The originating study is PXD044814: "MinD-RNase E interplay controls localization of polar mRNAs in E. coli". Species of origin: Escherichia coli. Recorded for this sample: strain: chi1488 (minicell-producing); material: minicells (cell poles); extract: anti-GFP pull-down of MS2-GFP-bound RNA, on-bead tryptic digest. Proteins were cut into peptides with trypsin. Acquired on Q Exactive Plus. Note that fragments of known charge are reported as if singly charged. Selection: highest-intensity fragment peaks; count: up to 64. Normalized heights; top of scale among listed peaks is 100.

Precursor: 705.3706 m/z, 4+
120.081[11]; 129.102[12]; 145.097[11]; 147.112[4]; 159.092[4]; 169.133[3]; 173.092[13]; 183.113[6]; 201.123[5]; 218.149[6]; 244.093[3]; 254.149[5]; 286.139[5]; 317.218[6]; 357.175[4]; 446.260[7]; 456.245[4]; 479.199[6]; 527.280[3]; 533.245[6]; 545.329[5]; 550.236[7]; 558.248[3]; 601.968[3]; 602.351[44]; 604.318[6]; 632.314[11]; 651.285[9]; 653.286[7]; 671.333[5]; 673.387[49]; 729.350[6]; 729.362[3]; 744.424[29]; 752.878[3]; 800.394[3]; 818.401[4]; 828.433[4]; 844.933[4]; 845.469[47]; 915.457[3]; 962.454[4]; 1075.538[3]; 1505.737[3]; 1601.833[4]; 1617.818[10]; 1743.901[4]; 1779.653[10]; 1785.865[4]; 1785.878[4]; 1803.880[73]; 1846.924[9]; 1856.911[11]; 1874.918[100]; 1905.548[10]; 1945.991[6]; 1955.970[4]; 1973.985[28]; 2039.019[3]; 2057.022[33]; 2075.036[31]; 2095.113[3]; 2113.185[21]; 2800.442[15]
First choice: AGDEGKLFGSIGTRDIADAVTAAGVEVAK
ID confidence: very strong, 99%
Close rivals: nothing close
PTMs: none | Formula: C121H200N34O43 | Monoisotopic mass: 2817.4509 Da | Bonds covered: 20 of 28 | Taxon: Escherichia coli | Measured neutral mass: 2817.453 Da | Stretches of unproven order: A1-D3, E4-K6, G9-S10, G12-D15
Matched peaks: 120.081 imm(F) | 129.102 y1-H2O | 145.097 TA-CO internal | 147.112 y1 | 173.092 TA internal | 201.123 y2-NH3 | 218.149 y2 | 244.093 b3 | 286.139 DAV internal | 317.218 y3 | 357.175 ADAV internal | 446.260 y4 | 545.329 y5 | 558.248 b6 | 601.968 b18³⁺ | 602.351 y6 | 671.333 b7 | 673.387 y7 | 744.424 y8 | 752.878 b15²⁺ | 800.394 b8-H2O | 818.401 b8 | 844.933 b17²⁺ | 845.469 y9 | 962.454 b10 | 1075.538 b11 | 1617.818 b16 | 1743.901 y18 | 1785.878 b18-H2O | 1803.880 b18 | 1846.924 a19 | 1856.911 b19-H2O | 1874.918 b19 | 1945.991 a20 | 1955.970 b20-H2O | 1973.985 b20 | 2057.022 b21-H2O | 2075.036 b21